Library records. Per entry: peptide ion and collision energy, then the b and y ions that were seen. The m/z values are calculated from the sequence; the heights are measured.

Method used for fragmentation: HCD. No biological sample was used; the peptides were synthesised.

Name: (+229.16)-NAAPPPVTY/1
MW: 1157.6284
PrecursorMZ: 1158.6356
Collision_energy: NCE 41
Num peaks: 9
182.081 4 y1
283.129 18 y2
344.213 86 b1
415.250 100 b2
479.250 11 y4
486.287 39 b3
576.303 50 y5
583.340 6 b4
673.356 4 y6

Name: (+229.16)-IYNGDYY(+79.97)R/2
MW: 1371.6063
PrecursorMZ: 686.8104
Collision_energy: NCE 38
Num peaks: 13
175.119 74 y1
343.254 60 b1
418.149 9 y2
506.318 20 b2
581.212 100 y3
620.361 14 b3
677.382 9 b4
753.260 18 y5
792.409 88 b5
867.303 15 y6
955.472 24 b6
1030.367 39 y7
1198.502 18 b7

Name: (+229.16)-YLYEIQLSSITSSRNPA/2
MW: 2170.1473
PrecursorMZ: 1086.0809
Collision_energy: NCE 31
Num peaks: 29
187.108 17 y2
301.151 6 y3
393.234 93 b1
457.252 7 y4
506.318 78 b2
544.284 11 y5
631.316 10 y6
669.381 52 b3
732.363 23 y7
798.424 100 b4
845.448 14 y8
911.508 56 b5
932.480 25 y9
936.009 46 b14++
993.031 64 b15++
1019.512 47 y10
1039.566 52 b6
1041.557 7 b16++
1132.596 34 y11
1152.650 29 b7
1239.682 16 b8
1260.654 45 y12
1326.714 6 b9
1373.738 39 y13
1439.798 4 b10
1502.781 21 y14
1540.846 6 b11
1665.844 23 y15
1778.928 16 y16

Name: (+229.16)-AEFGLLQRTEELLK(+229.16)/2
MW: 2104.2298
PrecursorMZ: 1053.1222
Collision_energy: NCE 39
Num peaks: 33
301.207 24 b1
376.276 100 y1
430.250 40 b2
489.360 29 y2
559.343 4 y7++
572.837 2 b8++
577.318 13 b3
602.444 25 y3
623.361 2 b9++
634.340 23 b4
679.914 4 y9++
687.883 6 b10++
731.486 16 y4
736.456 3 y10++
747.424 29 b5
752.404 19 b11++
764.967 5 y11++
808.946 17 b12++
838.501 35 y12++
860.529 23 y5
865.488 10 b13++
903.022 4 y13++
961.577 13 y6
988.567 10 b7
1117.678 5 y7
1144.668 5 b8
1245.715 4 b9
1358.820 4 y9
1374.758 7 b10
1503.800 6 b11
1528.926 3 y11
1675.994 3 y12
1729.969 2 b13

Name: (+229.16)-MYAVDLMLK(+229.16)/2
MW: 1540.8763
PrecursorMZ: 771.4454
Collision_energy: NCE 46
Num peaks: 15
361.211 100 b1
376.276 46 y1
489.360 27 y2
524.274 77 b2
595.311 61 b3
620.400 15 y3
694.380 17 b4
733.484 12 y4
809.406 97 b5
848.511 6 y5
922.491 14 b6
947.580 2 y6
1018.617 2 y7
1053.531 3 b7
1181.680 2 y8

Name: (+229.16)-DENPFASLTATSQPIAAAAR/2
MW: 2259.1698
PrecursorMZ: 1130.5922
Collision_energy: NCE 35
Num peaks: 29
175.119 48 y1
317.193 8 y3
345.197 59 b1
388.230 7 y4
459.267 11 y5
474.240 60 b2
588.283 100 b3
669.404 37 y7
685.335 20 b4
797.463 9 y8
832.404 33 b5
884.495 19 y9
903.441 48 b6
985.543 20 y10
990.473 24 b7
1056.580 24 y11
1103.557 17 b8
1157.627 42 y12
1204.605 15 b9
1270.711 25 y13
1275.642 13 b10
1357.743 52 y14
1376.690 7 b11
1428.781 41 y15
1575.849 18 y16
1591.780 10 b13
1672.902 66 y17
1786.945 19 y18
1915.987 13 y19